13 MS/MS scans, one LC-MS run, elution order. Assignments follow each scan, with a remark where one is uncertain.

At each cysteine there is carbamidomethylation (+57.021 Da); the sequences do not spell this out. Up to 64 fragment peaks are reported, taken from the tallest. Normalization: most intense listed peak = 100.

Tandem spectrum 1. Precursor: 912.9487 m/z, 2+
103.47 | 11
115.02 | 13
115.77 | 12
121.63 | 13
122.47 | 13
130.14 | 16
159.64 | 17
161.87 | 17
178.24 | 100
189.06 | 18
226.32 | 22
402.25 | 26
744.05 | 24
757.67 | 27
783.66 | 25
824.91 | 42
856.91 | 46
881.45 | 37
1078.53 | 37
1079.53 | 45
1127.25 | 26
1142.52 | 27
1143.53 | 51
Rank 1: no reliable match

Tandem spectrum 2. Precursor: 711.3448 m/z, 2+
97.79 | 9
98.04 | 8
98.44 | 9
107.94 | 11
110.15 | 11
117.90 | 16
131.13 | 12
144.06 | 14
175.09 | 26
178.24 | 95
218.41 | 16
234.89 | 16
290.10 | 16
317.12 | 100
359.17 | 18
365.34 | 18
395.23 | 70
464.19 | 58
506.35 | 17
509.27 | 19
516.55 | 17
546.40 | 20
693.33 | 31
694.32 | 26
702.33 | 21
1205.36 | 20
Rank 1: no peptide assigned

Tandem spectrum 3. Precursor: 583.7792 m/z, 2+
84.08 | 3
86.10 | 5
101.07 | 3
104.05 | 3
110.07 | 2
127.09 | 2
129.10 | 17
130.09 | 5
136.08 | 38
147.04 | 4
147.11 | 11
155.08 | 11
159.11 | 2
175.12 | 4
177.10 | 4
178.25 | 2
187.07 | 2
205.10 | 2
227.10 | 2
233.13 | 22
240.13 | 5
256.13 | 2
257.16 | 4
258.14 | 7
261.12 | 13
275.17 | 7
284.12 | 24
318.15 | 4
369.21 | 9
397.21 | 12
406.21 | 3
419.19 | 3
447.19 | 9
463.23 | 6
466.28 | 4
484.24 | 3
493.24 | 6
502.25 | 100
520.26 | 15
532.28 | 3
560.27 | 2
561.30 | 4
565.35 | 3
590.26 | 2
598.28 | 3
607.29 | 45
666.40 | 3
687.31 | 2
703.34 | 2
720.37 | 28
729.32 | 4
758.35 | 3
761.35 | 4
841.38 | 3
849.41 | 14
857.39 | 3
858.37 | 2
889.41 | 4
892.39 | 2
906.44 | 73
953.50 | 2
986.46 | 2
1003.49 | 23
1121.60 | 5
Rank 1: YPGEISGGMQK, high, 99%
PTMs: none; Chemical formula: C50H79N13O17S; Mass error: +0.1 ppm; Share of listed intensity explained: 88%
Matched peaks:
| m/z | ion |
|---|---|
| 84.08 | Imm-K-NH3 |
| 86.10 | Imm-L/I |
| 101.07 | Imm-Q |
| 104.05 | Imm-M |
| 127.09 | internal-PG-CO |
| 129.10 | y1-H2O |
| 130.09 | y1-NH3 |
| 136.08 | Imm-Y |
| 147.11 | y1 |
| 155.08 | internal-PG |
| 187.07 | internal-GE |
| 233.13 | a2 |
| 257.16 | y2-H2O |
| 258.14 | y2-NH3 |
| 261.12 | b2 |
| 275.17 | y2 |
| 284.12 | internal-PGE |
| 318.15 | b3 |
| 397.21 | internal-PGEI |
| 406.21 | y3 |
| 419.19 | a4 |
| 447.19 | b4 |
| 463.23 | y4 |
| 484.24 | internal-PGEIS |
| 493.24 | y10-H2O²⁺ |
| 502.25 | y10²⁺ |
| 520.26 | y5 |
| 532.28 | a5 |
| 560.27 | b5 |
| 590.26 | y6-NH3 |
| 607.29 | y6 |
| 703.34 | y7-NH3 |
| 720.37 | y7 |
| 761.35 | b8 |
| 849.41 | y8 |
| 889.41 | y9-NH3 |
| 892.39 | b9 |
| 906.44 | y9 |
| 986.46 | y10-NH3 |
| 1003.49 | y10 |

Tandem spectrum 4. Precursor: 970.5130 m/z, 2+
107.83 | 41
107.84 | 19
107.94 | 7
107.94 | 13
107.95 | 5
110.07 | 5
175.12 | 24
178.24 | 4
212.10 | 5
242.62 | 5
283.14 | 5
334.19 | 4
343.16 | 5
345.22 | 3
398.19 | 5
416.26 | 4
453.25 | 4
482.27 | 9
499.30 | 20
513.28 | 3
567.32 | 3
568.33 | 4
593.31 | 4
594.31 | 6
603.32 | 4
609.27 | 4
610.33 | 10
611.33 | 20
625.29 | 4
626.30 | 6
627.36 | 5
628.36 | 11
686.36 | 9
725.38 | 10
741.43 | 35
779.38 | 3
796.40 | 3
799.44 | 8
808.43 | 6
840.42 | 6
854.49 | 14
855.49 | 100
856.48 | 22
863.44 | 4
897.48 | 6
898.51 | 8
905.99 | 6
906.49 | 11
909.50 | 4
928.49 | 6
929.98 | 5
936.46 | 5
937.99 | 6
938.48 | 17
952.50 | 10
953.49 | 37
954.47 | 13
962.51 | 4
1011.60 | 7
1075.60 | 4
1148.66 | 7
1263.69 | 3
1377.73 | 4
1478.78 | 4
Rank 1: unknown

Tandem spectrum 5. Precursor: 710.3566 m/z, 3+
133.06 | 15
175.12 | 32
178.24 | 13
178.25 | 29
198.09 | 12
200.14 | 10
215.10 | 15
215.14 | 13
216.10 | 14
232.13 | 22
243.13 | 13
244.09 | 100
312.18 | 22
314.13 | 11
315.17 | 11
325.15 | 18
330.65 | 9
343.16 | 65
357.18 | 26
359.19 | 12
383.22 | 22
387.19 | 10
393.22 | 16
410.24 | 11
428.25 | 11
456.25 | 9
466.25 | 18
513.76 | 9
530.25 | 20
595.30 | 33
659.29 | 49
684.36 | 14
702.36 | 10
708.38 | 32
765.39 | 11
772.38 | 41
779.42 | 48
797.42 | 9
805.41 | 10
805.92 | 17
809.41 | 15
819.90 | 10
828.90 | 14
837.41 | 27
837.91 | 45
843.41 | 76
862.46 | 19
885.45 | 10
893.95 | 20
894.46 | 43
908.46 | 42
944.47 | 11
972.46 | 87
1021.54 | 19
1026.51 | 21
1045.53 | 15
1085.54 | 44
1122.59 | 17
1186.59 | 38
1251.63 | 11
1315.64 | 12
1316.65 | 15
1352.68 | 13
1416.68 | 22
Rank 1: no peptide assigned

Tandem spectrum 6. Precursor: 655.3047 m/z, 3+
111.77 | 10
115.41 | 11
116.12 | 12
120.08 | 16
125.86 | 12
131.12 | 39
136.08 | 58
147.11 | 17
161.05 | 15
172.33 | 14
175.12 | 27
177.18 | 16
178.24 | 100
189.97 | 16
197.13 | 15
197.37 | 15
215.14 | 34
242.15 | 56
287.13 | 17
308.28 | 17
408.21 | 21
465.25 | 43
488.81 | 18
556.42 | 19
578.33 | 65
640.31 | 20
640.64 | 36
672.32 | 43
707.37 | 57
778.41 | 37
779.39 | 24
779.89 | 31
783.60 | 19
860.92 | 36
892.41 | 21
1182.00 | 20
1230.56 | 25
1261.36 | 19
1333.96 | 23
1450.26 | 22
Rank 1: unidentified

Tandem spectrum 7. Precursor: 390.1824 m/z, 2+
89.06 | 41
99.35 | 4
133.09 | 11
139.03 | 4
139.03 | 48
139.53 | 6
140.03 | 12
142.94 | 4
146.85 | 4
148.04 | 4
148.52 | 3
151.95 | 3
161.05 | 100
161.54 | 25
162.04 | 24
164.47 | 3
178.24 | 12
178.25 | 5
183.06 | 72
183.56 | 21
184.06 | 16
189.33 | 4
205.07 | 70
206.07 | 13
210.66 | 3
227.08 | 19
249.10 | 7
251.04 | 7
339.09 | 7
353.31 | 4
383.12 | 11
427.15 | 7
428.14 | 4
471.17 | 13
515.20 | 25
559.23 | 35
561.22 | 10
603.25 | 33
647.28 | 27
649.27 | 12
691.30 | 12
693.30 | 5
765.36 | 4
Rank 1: no confident match

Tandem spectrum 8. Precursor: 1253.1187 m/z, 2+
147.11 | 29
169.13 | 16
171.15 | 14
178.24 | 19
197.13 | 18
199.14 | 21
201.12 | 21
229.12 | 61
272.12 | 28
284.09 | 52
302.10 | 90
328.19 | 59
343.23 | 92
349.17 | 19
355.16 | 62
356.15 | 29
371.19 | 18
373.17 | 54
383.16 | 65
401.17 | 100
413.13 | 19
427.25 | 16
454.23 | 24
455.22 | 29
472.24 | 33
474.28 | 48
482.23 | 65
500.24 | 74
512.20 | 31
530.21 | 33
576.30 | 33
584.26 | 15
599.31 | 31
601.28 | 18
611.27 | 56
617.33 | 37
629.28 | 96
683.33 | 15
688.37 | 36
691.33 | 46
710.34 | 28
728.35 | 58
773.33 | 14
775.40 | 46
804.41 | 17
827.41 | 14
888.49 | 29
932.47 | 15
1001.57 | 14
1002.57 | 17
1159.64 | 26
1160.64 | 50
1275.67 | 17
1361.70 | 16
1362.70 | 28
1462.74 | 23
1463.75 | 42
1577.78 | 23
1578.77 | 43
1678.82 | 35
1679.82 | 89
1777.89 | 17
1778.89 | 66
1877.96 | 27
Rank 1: unidentified

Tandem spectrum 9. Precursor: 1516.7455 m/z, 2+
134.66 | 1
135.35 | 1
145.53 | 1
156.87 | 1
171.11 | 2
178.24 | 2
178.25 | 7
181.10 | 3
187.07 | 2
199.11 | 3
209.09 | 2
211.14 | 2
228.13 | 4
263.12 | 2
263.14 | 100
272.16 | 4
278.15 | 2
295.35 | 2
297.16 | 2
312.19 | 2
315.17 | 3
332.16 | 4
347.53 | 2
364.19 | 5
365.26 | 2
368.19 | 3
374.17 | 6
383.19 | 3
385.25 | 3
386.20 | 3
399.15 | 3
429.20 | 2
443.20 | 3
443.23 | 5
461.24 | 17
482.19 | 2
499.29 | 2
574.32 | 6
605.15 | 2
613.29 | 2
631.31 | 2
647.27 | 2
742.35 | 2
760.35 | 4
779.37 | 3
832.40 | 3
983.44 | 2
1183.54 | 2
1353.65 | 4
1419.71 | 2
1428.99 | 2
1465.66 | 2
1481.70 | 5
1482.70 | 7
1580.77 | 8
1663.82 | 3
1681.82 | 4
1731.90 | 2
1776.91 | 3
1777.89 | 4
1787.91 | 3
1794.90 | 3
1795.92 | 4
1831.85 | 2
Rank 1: no confident match

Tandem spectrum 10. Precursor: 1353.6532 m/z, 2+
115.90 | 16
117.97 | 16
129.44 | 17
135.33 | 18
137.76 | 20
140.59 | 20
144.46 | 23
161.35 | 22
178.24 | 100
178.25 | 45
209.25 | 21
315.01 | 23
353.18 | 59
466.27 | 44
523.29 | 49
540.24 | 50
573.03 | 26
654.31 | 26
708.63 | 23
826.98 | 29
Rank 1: (-17.03)-QQILGYPLM(+15.99)NAM(+15.99)GITAEEIDKNIE, low, 60%; something else, low, 40%
Matched peaks:
| m/z | ion |
|---|---|
| 353.18 | b3 |
| 466.27 | b4 |
| 523.29 | b5 |

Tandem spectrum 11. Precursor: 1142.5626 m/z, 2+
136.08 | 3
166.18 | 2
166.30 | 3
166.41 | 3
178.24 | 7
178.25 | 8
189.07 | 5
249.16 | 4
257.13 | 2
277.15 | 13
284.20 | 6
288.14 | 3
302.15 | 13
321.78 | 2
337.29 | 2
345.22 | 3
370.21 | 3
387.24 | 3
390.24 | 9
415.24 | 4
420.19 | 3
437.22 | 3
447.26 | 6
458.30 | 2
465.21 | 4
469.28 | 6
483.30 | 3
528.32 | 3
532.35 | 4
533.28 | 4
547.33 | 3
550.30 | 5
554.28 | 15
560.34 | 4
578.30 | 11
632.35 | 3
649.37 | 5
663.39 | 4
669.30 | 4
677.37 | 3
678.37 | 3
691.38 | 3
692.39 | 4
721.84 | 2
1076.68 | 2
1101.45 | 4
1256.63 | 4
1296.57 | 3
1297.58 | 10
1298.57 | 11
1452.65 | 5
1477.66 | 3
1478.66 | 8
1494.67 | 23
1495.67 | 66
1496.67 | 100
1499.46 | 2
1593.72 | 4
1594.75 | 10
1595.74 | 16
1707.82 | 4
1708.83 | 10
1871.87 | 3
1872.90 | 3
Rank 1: MGILYLVPTPVGNMEDMTFR, fairly high, 90%
PTMs: none; Chemical formula: C102H162N24O29S3; Mass error: +0.2 ppm; Share of listed intensity explained: 21%
Matched peaks:
| m/z | ion |
|---|---|
| 136.08 | Imm-Y |
| 189.07 | b2 |
| 302.15 | b3 |
| 387.24 | a4 |
| 415.24 | b4 |
| 550.30 | a5 |
| 554.28 | y4 |
| 578.30 | b5 |
| 663.39 | a6 |
| 669.30 | y5 |
| 691.38 | b6 |
| 1296.57 | y11 |
| 1477.66 | y13-NH3 |
| 1494.67 | y13 |
| 1593.72 | y14 |

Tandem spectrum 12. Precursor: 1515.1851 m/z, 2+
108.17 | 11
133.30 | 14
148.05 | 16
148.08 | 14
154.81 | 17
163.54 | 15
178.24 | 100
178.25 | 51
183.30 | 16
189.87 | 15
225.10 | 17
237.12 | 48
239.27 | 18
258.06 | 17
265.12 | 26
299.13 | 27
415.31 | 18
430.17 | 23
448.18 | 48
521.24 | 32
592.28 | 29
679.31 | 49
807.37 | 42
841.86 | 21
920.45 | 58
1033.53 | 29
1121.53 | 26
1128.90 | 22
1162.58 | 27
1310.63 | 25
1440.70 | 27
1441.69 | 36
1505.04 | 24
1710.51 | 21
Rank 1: TYQGFDPNSSESYIMFEILQSANMEK, fairly high, 90%
PTMs: none; Chemical formula: C133H197N31O46S2; Mass error: +2.8 ppm; Share of listed intensity explained: 42%
Matched peaks:
| m/z | ion |
|---|---|
| 237.12 | a2 |
| 265.12 | b2 |
| 299.13 | internal-PNS |
| 448.18 | internal-QGFD |
| 521.24 | y4 |
| 592.28 | y5 |
| 679.31 | y6 |
| 807.37 | y7 |
| 920.45 | y8 |
| 1033.53 | y9 |
| 1162.58 | y10 |

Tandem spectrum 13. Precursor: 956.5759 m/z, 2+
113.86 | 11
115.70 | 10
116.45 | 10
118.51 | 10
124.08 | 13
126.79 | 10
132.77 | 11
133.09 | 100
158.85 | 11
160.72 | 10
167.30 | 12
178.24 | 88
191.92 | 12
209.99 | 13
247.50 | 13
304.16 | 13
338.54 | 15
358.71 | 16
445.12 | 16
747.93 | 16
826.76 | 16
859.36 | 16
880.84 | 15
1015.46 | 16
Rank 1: no peptide assigned

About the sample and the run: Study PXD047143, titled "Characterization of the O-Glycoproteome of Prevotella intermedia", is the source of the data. Organism: Prevotella intermedia ATCC 25611 = DSM 20706. Conditions of this sample: strain: ATCC 25611. Protein cleavage by trypsin. Note that the data were acquired on Orbitrap Fusion Lumos with HCD fragmentation.